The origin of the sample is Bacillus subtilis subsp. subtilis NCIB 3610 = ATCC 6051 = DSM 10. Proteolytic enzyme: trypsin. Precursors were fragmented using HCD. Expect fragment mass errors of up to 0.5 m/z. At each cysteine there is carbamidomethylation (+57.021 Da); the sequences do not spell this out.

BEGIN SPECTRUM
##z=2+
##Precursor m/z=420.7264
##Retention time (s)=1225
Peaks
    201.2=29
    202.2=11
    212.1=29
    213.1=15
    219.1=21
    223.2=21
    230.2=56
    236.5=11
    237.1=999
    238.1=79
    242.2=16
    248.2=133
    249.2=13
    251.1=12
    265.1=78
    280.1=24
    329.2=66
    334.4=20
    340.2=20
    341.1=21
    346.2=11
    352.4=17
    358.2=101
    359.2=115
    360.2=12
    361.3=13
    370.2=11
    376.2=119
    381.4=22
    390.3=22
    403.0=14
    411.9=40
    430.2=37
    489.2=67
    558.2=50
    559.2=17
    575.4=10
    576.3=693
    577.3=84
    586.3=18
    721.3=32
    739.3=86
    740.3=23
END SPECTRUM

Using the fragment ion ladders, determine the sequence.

Since the precursor at m/z 420.7264 has charge 2+, its neutral mass is 839.438 Da.

y series, C-terminal residue first, counted from water plus a proton (19.018):
y2 248.2: +229.2 = perhaps D + N, or K/Q + T (order unknown)
y3 376.2: +128.0 = K/Q
y4 489.2: +113.0 = L/I
y5 576.3: +87.1 = S
y6 739.3: +163.0 = Y
Subtracting the last y ion from MH+: 101.1 = T

Partial sequence: TYSL(K/Q)[gap 229.2]. L = Leu or Ile.

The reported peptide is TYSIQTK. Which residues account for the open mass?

The gap of 229.2 is TK, calculated 229.143.
Calculated mass 839.439 Da; observed 839.438 Da.

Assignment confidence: high
Peak annotations:
| m/z | ion |
|---|---|
| 237.1 | a2 |
| 576.3 | y5 |
| 248.2 | y2 |
| 376.2 | y3 |
| 359.2 | y3-NH3 |
| 358.2 | y3-H2O |
| 739.3 | y6 |
| 577.3 | y5 isotope |
| 265.1 | b2 |
| 489.2 | y4 |
| 230.2 | y2-H2O |
| 558.2 | y5-H2O |
| 721.3 | y6-H2O |
| 740.3 | y6 isotope |
| 559.2 | y5-H2O isotope |
| 360.2 | y3-NH3 isotope |